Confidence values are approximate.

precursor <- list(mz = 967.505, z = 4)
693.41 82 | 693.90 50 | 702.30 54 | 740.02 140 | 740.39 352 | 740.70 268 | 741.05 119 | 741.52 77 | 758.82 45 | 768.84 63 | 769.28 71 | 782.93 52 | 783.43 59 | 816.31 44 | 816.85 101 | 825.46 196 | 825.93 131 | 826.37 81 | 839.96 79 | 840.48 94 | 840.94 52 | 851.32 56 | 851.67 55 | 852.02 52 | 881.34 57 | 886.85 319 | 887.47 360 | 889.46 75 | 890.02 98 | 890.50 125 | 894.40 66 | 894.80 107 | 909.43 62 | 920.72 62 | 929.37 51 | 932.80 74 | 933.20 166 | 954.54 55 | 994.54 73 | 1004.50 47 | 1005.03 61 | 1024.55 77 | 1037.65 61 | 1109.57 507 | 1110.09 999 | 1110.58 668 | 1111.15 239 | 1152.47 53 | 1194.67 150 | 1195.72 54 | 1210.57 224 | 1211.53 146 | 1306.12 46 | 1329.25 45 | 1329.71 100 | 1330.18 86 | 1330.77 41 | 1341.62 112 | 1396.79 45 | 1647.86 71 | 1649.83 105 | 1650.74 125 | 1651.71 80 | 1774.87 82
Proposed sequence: (tmtpro)-EC(cam)EGTLDTPGDGLPLTEVNPGYTLTDLRPK(tmtpro) 0.90
PTMs: a TMTpro tag on the N-terminus, carbamidomethylation on C2 and a TMTpro tag on K30 | Formula: C156[13C]14H274N38[15N]4O57S | Theoretical neutral mass: 3865.9905 Da | Share of listed intensity explained: 35% | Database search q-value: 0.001 | From protein: Putative large multi-functional protein (KY5_0679, A0A291Q2I4)
Assignments: 740.39 y17^3+ or b11^2+; 825.46 b13^2+; 881.34 b5; 886.85 y22^3+; 932.80 y5; 994.54 b6; 1110.09 y17^2+; 1194.67 y19^2+; 1210.57 b8; 1211.53 b8 iso1; 1329.71 y22^2+; 1649.83 b13; 1650.74 b13 iso1

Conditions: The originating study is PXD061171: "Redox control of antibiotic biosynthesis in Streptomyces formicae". Source organism: Streptomyces formicae. Sample details: material: whole-cell biomass; medium: SFM agar; time: 5 days growth. Protein cleavage by trypsin. The fragmentation method was CID, and the measurements were made on Orbitrap Eclipse. Fragment masses are of low resolution, good to about 0.5 m/z.